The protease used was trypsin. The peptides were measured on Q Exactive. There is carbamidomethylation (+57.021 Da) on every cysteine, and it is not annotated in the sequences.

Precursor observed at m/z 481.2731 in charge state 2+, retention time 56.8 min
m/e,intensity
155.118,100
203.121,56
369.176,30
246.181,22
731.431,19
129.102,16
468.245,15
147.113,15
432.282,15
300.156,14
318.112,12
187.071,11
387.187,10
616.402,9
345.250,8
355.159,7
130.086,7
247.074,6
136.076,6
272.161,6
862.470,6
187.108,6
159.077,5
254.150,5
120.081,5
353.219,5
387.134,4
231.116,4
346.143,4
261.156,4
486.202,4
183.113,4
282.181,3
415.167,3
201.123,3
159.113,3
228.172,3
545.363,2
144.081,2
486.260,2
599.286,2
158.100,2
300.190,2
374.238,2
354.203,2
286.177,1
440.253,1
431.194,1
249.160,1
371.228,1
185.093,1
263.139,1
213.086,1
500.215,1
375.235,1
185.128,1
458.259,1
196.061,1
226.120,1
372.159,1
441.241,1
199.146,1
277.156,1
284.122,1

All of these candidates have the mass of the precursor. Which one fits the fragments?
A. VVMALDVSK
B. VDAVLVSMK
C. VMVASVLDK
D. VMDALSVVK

Option D: VMDALSVVK. How many b and y ions does each candidate match? 3 for A, 2 for B, 4 for C and 10 for D.

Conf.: 99%
What each peak is: 129.102 -> y1-H2O; 130.086 -> y1-NH3; 147.113 -> y1; 203.121 -> a2; 228.172 -> y2-H2O; 231.116 -> b2; 246.181 -> y2; 254.150 -> ALS-H2O internal; 272.161 -> ALS internal; 286.177 -> SVV internal; 300.156 -> DAL internal; 300.190 -> y6-NH3++; 318.112 -> MDA internal; 345.250 -> y3; 346.143 -> b3; 371.228 -> ALSV internal; 387.187 -> DALS internal; 431.194 -> MDAL internal; 432.282 -> y4; 545.363 -> y5; 599.286 -> b6-H2O; 616.402 -> y6; 731.431 -> y7; 862.470 -> y8